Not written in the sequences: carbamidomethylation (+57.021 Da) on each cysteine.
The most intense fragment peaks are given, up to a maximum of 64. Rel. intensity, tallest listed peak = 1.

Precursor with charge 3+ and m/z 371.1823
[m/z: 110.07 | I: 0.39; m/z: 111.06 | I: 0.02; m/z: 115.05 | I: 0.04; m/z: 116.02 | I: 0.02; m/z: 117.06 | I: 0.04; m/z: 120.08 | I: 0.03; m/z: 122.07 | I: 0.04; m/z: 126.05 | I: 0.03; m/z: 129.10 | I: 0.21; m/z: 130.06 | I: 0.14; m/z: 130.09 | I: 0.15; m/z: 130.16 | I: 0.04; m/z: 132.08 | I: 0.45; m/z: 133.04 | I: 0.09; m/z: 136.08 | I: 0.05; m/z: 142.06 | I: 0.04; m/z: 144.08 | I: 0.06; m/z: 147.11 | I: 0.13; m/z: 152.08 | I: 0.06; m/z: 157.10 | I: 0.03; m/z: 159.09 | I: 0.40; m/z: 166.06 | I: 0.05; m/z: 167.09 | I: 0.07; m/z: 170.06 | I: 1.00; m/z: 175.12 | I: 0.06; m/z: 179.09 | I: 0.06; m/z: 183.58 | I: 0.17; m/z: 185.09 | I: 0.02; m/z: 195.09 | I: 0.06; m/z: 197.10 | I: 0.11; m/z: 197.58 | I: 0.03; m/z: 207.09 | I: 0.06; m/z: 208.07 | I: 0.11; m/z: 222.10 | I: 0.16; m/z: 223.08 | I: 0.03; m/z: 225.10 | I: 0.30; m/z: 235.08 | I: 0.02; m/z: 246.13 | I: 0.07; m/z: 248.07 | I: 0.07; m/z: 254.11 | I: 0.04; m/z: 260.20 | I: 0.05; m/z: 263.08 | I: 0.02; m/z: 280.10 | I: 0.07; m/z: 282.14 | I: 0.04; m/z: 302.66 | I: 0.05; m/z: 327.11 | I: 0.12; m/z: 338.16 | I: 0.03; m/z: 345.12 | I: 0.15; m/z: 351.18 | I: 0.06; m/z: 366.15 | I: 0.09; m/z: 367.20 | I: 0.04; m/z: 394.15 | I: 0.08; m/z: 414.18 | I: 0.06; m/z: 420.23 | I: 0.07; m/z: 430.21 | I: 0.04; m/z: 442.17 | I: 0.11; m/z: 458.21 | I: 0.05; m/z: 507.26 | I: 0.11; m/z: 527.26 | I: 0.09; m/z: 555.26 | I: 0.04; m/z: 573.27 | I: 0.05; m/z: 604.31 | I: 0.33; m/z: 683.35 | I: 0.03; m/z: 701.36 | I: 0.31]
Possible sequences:
- WSHPPSCIK (99%)
Modifications: only the fixed ones
Molecular formula: C50H74N14O13S
Precursor mass error: -2.7 ppm
Explained intensity: 41%
Bond coverage: 6 of 8
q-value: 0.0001
Protein match: Complement factor H (CFH, P08603)
Species: Homo sapiens
Observed mass: 1110.525 Da
Residues the ladder does not order: W1-H3
Matched peaks:
147.11  y(1)
260.20  y(2)
420.23  y(3)
507.26  y(4)
604.31  y(5)
302.66  y(5)^2
701.36  y(6)
351.18  y(6)^2
129.10  y(1)-H2O
130.09  y(1)-NH3
683.35  y(6)-H2O
282.14  internal PPS
327.11  internal PSC-H2O
345.12  internal PSC
442.17  internal PPSC
458.21  internal PSCI
555.26  internal PPSCI
110.07  imm. H
133.04  imm. C(cam)
159.09  imm. W

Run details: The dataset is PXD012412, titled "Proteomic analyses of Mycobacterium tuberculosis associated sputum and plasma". Species listed for the study: Mycobacterium tuberculosis and Homo sapiens. Recorded for this sample: material: blood plasma; extract: FASP tryptic digest. The proteins underwent trypsin digestion. The fragmentation method was HCD, and the measurements were made on Q Exactive.